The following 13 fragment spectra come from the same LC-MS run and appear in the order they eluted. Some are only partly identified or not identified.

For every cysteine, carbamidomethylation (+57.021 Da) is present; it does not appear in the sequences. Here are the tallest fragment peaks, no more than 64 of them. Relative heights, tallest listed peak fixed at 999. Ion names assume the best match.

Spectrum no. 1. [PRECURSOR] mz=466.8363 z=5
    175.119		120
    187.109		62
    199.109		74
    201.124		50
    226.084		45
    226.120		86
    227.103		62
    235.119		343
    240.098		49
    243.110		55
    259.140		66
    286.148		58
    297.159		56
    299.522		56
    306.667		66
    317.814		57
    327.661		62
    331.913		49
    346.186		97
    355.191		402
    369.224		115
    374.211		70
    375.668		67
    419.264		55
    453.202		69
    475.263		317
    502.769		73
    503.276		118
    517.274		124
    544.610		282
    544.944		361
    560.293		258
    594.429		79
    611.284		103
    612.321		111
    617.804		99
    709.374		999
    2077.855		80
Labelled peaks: y1 +R 175.119, y3 +AQ 374.211, y4 +T 475.263, y5 +H 612.321, y5^2 306.667, y6 +P 709.374, y6^2 355.191, y14^3 544.610, y2-17 286.148, y6-18^2 346.186, b3-18 297.159, b6-17 611.284, PE-28 internal 199.109, PE internal 227.103, PH internal 235.119, NQ internal 243.110, y14^3 isotope 544.944
Sequences that fit:
1. GKEANQAPPEEQDKVPHTAQR (probable)
Taxon: Homo sapiens | Observed mass: 2329.145 Da

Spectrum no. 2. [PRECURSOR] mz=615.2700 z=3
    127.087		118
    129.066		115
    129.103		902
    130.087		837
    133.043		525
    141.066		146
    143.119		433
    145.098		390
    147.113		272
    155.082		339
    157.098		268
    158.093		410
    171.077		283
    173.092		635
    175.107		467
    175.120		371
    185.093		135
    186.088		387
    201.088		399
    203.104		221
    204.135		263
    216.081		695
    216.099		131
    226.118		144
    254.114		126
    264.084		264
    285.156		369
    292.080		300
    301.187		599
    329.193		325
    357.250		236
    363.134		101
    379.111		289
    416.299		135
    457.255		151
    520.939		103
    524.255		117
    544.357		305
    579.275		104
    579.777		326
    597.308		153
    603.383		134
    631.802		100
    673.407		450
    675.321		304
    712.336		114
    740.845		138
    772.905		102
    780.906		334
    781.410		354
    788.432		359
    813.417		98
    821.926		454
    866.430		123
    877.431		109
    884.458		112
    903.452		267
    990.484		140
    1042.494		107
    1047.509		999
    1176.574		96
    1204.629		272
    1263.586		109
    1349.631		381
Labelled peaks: y1 +R 175.120, y3 +IK 416.299, y4 +Q 544.357, y5 +E 673.407, y6 +D 788.432, y7 +D 903.452, y8 +S 990.484, y9 +G 1047.509, y9^2 524.255, y11^2 +SQ 631.802, y12 +S 1349.631, y12^2 675.321, y13^2 +M 740.845, b2 +TT 203.104, b3 +C 363.134, y1-17 158.093, y10-18^2 579.275, y10-17^2 579.777, b2-18 185.093, a2 175.107, CMS internal 379.111, imm C(cam) 133.043
Sequences that fit:
1. TTCMSSQGSDDEQIKR as its M+1 isotope (probable)
Taxon: Homo sapiens | Observed mass: 1842.788 Da (M+1 peak)

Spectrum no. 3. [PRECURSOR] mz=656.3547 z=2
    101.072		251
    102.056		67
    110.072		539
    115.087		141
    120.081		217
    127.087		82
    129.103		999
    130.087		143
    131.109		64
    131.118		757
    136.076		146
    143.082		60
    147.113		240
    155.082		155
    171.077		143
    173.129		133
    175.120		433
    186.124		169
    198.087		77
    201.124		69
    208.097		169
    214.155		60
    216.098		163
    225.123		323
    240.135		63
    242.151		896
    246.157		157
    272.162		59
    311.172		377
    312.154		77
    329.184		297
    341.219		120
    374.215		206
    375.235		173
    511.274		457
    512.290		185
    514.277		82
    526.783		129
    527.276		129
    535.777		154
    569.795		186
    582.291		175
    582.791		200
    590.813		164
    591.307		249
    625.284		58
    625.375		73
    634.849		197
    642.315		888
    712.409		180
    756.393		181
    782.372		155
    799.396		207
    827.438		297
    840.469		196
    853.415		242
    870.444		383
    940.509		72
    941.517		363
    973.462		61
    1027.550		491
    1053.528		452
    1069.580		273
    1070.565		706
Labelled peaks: y1 +R 175.120, y2 +A 246.157, y3 +Q 374.215, y4 +H 511.274, y5 +M 642.315, y6 +R(+0.98) 799.396, y7 +A 870.444, y9 +SL 1070.565, y9^2 535.777, b2 +IQ 242.151, b3 +S 329.184, y5-17 625.284, y6-17 782.372, y7-17 853.415, y9-17 1053.528, y9-18^2 526.783, y9-17^2 527.276, y10-18^2 590.813, y10-17^2 591.307, b2-17 225.123, b3-18 311.172, b3-17 312.154, a2 214.155, SL-28 internal 173.129, QS-18 internal 198.087, SL internal 201.124, QS internal 216.098, SLA internal 272.162, imm Q 101.072, imm H 110.072
Sequences that fit:
1. IQSLAR(+0.98)MHQAR (secure)
Taxon: Homo sapiens | Observed mass: 1310.695 Da

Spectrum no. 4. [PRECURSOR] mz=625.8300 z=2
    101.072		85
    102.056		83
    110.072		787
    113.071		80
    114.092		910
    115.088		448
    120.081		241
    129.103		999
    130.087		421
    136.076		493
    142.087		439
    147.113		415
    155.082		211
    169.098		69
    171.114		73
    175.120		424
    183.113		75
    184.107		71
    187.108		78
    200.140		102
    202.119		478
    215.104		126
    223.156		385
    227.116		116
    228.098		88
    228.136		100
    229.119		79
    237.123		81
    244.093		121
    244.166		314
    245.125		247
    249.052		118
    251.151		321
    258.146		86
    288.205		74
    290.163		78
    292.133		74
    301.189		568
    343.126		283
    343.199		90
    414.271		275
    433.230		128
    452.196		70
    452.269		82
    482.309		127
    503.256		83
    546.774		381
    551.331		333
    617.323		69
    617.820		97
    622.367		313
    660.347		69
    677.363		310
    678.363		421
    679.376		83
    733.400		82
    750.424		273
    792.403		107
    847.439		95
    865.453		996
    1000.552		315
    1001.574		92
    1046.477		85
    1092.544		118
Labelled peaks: y1 +K 147.113, y2 +P 244.166, y3 +G 301.189, y4 +L 414.271, y5 +H 551.331, y6 +A 622.367, y7 +Q 750.424, y8 +D 865.453, y8^2 433.230, y1-18 129.103, y1-17 130.087, y7-17 733.400, y8-18 847.439, a1 115.088, a2 202.119, p-17^2 617.323, imm Q 101.072, imm H 110.072, p-17^2 isotope 617.820
Sequences that fit:
1. (+43.01)-VSRDQAHLGPK (probable)
Taxon: Homo sapiens | Observed mass: 1249.645 Da

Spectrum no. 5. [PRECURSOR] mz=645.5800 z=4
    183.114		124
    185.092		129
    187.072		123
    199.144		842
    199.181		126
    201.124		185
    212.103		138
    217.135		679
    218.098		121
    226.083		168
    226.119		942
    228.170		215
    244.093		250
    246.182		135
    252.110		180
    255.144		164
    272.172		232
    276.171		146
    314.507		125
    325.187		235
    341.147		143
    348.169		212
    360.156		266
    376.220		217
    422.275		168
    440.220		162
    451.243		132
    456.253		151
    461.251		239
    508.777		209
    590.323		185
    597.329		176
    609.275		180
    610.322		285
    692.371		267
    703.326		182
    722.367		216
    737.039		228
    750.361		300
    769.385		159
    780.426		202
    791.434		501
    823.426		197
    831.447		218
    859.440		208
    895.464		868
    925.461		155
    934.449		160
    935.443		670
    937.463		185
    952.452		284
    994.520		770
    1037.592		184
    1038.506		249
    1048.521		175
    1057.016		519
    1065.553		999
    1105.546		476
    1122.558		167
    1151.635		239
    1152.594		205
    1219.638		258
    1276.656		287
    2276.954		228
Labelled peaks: y3 +FKK 422.275, y6 +ETQ 780.426, y7 +D 895.464, y8 +V 994.520, y9 +Q 1122.558, y10 +P 1219.638, y10^2 610.322, y11 +G 1276.656, y16^2 925.461, y19^3 +PFD 737.039, b2 +VV 199.144, y9-17 1105.546, a3 228.170, PQV internal 325.187, PFD internal 360.156
Sequences that fit:
1. VVGNPFDSKTEQGPQVDETQFKK as its M+1 isotope (probable)
Taxon: Homo sapiens | Observed mass: 2578.291 Da (M+1 peak)

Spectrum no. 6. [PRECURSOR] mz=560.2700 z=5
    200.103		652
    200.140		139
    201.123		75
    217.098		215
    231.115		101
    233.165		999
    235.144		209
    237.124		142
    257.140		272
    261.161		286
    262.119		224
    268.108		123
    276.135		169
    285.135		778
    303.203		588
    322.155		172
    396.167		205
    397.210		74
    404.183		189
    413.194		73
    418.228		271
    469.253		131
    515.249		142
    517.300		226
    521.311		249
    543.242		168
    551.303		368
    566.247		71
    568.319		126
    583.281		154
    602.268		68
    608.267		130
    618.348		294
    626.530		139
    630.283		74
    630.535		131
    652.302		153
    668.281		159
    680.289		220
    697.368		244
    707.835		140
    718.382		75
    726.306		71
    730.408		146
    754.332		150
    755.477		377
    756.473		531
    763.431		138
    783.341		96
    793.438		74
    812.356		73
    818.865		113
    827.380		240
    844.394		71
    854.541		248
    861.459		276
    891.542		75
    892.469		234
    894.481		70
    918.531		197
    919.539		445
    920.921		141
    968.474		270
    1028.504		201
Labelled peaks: y3 +GVK 303.203, y4 +D 418.228, y5 +V 517.300, y6 +T 618.348, y10 1028.504, y11^2 +H 583.281, y16^2 827.380, b2 +LF 261.161, y16-17^2 818.865, a2 233.165, QFH internal 413.194
Sequences that fit:
1. LFQFHFHWGSTNEHGSEHTVDGVK as its M+1 isotope (probable)
Taxon: Homo sapiens | Observed mass: 2796.314 Da (M+1 peak)

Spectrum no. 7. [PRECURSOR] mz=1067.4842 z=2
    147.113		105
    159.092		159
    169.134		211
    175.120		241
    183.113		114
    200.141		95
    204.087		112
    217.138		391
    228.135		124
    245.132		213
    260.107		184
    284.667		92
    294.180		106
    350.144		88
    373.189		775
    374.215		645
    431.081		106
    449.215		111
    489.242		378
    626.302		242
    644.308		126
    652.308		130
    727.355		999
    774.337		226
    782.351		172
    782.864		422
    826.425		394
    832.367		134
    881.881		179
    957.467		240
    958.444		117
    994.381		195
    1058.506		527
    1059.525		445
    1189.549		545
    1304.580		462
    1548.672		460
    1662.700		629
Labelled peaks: y1 +R 175.120, y3 +QA 374.215, y4 +D 489.242, y5 +H 626.302, y6 +T 727.355, y7 +V 826.425, y8 +M 957.467, y9 +T 1058.506, y10 +M 1189.549, y11 +D 1304.580, y13^2 +GW 774.337, y14 +N(+0.98) 1662.700, b2 +IM 245.132, b3 +Q 373.189, b6 +VN(+0.98)G 644.308, a2 217.138, QV-28 internal 200.141, QV internal 228.135, MQ internal 260.107, imm W 159.092
Sequences that fit:
1. IMQVN(+0.98)GWDMTMVTHDQAR (secure)
Taxon: Homo sapiens | Observed mass: 2132.954 Da

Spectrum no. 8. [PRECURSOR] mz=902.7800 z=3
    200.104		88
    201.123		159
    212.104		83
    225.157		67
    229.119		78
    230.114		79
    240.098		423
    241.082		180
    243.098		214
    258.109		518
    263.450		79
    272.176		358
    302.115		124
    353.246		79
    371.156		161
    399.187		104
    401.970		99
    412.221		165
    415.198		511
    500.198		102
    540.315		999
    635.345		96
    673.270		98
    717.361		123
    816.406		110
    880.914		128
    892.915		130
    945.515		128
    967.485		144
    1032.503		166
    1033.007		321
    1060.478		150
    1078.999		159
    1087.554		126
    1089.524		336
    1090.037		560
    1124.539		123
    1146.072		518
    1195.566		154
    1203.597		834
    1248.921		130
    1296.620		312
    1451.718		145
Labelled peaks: y16^2 1032.503, y17^2 +N 1089.524, y18^2 +L 1146.072, y20^2 +WD 1296.620, b3 +IWD 415.198, a2 272.176, y16^2 isotope 1033.007
Sequences that fit:
1. IWDLNMENRPVETYQVHEYLR as its M+1 isotope (probable)
Taxon: Homo sapiens | Observed mass: 2705.318 Da (M+1 peak)

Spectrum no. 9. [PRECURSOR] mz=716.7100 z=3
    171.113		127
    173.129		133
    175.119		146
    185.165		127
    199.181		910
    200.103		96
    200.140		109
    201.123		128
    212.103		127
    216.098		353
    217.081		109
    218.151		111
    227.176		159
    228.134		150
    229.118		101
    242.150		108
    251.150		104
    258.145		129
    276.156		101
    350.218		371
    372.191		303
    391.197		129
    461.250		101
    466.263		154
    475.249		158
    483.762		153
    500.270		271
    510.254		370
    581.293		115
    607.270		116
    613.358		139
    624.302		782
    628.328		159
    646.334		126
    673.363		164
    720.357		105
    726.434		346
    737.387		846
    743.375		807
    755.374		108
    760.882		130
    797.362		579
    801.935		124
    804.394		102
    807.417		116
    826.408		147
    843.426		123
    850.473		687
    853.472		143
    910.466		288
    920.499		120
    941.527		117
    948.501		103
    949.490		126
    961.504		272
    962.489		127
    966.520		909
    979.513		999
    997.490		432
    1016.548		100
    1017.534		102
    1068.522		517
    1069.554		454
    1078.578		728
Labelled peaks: y2 +EK 276.156, y4 +SF 510.254, y5 +N 624.302, y6 +L 737.387, y7 +L 850.473, y8 +E 979.513, y9 +V 1078.578, y17^2 1017.534, b2 +LI 227.176, b5 +KEE 613.358, b6 +L 726.434, b8 +QS 941.527, y2-18 258.145, y5-17 607.270, y6-17 720.357, y8-18 961.504, y8-17 962.489, a2 199.181, QV-28 internal 200.140, VE-28 internal 201.123, QS internal 216.098, QV internal 228.134, VE internal 229.118, LQ internal 242.150, IKEE internal 500.270
Sequences that fit:
1. LIKEELQSQVELLNSFEK as its M+1 isotope (favoured)
2. LIKEELQSQ(+0.98)VELLNSFEK (outside chance)
3. LIKEELQ(+0.98)SQVELLNSFEK (outside chance)
Taxon: Homo sapiens | Observed mass: 2147.108 Da (M+1 peak)

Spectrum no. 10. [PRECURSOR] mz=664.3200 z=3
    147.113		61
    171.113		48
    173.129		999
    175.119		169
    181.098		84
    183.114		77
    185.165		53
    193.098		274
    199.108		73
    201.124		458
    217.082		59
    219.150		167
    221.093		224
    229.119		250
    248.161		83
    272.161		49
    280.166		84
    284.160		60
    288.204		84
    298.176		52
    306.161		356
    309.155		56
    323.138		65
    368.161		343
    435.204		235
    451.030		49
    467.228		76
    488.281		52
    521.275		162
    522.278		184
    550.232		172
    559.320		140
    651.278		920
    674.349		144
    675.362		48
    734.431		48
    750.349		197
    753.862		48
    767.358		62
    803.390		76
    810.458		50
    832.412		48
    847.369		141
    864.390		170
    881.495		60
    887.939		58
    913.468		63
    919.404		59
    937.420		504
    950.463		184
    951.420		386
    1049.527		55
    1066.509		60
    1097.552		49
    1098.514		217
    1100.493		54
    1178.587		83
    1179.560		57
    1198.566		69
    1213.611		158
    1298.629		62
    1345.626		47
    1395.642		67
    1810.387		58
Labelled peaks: y1 +R 175.119, y2 +M 306.161, y3 +E 435.204, y4 +D 550.232, y5 +T 651.278, y6 +V 750.349, y7 +N 864.390, y8 +S 951.420, b2 +GY 221.093, b3 +F 368.161, b4 +V 467.228, y7-17 847.369, y10-18 1179.560, y14-17^2 803.390, a2 193.098, PT-28 internal 171.113, TV-28 internal 173.129, PT-18 internal 181.098, TV-18 internal 183.114, PT internal 199.108, TV internal 201.124, TD internal 217.082, PTV-18 internal 280.166, PTV internal 298.176
Sequences that fit:
1. GYFVQPTVFSNVTDEMR as its M+1 isotope (probable)
Taxon: Homo sapiens | Observed mass: 1989.938 Da (M+1 peak)

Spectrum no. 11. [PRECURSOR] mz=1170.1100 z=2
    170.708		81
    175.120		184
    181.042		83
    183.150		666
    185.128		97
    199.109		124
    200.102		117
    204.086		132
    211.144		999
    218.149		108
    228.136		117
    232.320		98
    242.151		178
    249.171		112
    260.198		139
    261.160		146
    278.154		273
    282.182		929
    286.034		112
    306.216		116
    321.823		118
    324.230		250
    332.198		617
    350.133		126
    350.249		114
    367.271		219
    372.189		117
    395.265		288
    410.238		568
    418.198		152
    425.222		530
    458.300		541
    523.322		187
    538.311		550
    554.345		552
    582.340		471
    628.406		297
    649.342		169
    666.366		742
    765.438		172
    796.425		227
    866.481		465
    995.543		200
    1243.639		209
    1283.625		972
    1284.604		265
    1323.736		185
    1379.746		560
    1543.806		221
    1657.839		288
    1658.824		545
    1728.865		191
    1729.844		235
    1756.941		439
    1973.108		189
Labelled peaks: y2 +MK 278.154, y3 +F 425.222, y4 +L 538.311, y5 +Q 666.366, y6 +V 765.438, y7 +T 866.481, y12 1379.746, y14 +DY 1657.839, y15 +A 1728.865, b2 +LP 211.144, b3 +L 324.230, b4 +A 395.265, b5 +Q 523.322, b8 +SAD 796.425, y5-17 649.342, b3-18 306.216, a2 183.150, a4 367.271, PLA internal 282.182, ADY internal 350.133, PLAQ internal 410.238
Sequences that fit:
1. LPLAQSADYGTNLQTVQLFMK as its M+1 isotope (probable)
Taxon: Homo sapiens | Observed mass: 2338.205 Da (M+1 peak)

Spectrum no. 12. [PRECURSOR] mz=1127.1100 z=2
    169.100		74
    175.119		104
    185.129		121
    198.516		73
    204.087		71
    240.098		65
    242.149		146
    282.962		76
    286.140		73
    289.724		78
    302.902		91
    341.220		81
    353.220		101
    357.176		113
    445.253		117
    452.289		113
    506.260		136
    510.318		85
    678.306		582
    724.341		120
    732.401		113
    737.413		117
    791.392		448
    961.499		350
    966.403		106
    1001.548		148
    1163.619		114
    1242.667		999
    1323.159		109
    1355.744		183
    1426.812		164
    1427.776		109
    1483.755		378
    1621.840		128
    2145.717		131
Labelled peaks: y5 506.260, y7 +GD 678.306, y8 +I 791.392, y10 +AV 961.499, y13 +PAI 1242.667, y14 +L 1355.744, y15 +A 1426.812, b2 +AL 185.129, b3 +G 242.149, b4 +V 341.220, PA internal 169.100, GVE internal 286.140, ALPA internal 353.220, VEQ internal 357.176, PAIAV internal 452.289
Sequences that fit:
1. ALGVEQDLALPAIAVIGDQSSGK as its M+1 isotope (favoured)
2. ALGVEQ(+0.98)DLALPAIAVIGDQSSGK (outside chance)
Observed mass: 2252.205 Da (M+1 peak)

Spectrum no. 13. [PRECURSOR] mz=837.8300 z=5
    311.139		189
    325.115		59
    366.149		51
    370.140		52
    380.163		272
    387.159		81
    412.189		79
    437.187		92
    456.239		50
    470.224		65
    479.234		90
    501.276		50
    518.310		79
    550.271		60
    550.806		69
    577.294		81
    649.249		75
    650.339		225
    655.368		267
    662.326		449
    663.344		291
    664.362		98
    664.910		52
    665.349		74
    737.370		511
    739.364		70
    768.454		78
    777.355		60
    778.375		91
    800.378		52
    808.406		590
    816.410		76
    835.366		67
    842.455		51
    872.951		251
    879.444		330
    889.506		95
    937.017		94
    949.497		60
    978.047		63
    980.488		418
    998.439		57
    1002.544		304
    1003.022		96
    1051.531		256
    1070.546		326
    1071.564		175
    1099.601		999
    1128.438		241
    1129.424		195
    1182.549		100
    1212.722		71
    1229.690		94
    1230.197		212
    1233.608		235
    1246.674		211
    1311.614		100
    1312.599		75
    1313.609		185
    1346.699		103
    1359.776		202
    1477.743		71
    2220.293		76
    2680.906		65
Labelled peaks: y4 518.310, y5 +H 655.368, y6 +I 768.454, y8 +SF 1002.544, y9 +P 1099.601, y10 +F 1246.674, y11 +L 1359.776, y20^2 1229.690, b2 +FY 311.139, b3 +T 412.189, b9 1128.438, y4-17 501.276, FPSF internal 479.234, y20^2 isotope 1230.197
Sequences that fit:
1. FYTEDGNWDLVGNNTPIFFIRDPILFPSFIHSQKR as its M+1 isotope (favoured)
Observed mass: 4184.114 Da (M+1 peak)

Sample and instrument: Organism(s): Homo sapiens. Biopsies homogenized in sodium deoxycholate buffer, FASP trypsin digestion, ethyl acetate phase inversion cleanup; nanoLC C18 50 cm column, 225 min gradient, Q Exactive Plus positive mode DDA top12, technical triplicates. The sample: material: colon mucosa biopsy (sigmoid); clinical group: healthy control; method: nanoLC C18, Q Exactive Plus, positive DDA, label-free. Protease: trypsin. Fragmentation was carried out by HCD.